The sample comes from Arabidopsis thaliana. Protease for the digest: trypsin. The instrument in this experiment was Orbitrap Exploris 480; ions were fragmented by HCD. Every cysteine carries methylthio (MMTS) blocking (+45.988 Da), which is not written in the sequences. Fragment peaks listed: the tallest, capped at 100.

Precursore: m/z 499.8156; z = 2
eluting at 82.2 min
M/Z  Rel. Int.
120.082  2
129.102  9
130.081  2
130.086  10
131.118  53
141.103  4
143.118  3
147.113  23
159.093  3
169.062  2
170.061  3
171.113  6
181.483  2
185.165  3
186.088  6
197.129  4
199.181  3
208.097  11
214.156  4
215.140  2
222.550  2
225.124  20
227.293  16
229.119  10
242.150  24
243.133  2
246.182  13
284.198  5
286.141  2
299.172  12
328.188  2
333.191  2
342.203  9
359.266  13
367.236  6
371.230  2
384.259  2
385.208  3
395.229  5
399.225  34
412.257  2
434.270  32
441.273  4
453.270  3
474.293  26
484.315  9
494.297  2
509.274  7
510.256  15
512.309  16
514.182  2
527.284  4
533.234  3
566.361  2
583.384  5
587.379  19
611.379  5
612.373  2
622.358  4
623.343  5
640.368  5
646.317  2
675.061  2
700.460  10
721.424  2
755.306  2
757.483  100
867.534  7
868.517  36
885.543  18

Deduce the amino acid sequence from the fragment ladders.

Given a precursor m/z of 499.8156 and a charge of 2+, the neutral mass equals 997.617 Da.

y ladder from the C-terminus, baseline water + proton = 19.018:
y1 147.113: +128.095 = K
y2 246.182: +99.069 = V
y3 359.266: +113.084 = L/I
y4 474.293: +115.027 = D
y5 587.379: +113.086 = L/I
y6 700.460: +113.081 = L/I
y7 757.483: +57.023 = G
y8 885.543: +128.060 = Q
From the last y ion to the intact peptide (MH+): 113.08 = L/I

b fragments, read from the N-terminus, starting with one proton (1.007):
b2 242.150: +241.143 = a gap (could be L/I + Q, in either order)
b3 299.172: +57.022 = G
b4 412.257: +113.085 = L/I
b6 640.368: +228.111 = a gap (could be D + L/I, or E + V, or M + P, in either order)
Gap from the last b ion to MH+ - H2O: 340.25 = a stretch that the mass alone does not identify

Result: IQGLIDLVK, 997.617 Da (calculated). Telling L from I takes more than these masses.

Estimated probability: 0.99
Annotated peaks: y7 757.483, y8-NH3 868.517, internal GLID 399.225, y8-H2O^2+ 434.270, y4 474.293, b2 242.150, y1 147.113, b2-NH3 225.124, y5 587.379, y8 885.543, y2 246.182, y3 359.266, b3 299.172, y6 700.460, internal ID 229.119, y1-NH3 130.086, internal LID 342.203, y1-H2O 129.102, y8-H2O 867.534, internal QG 186.088, internal GL 171.113, b6 640.368, internal GLI 284.198, b4-NH3 395.229, b6-NH3 623.343, a2 214.156, b6-H2O 622.358, internal IDLV 441.273, internal GL-CO 143.118, b4 412.257, internal DLV 328.188, a6 612.373, a4 384.259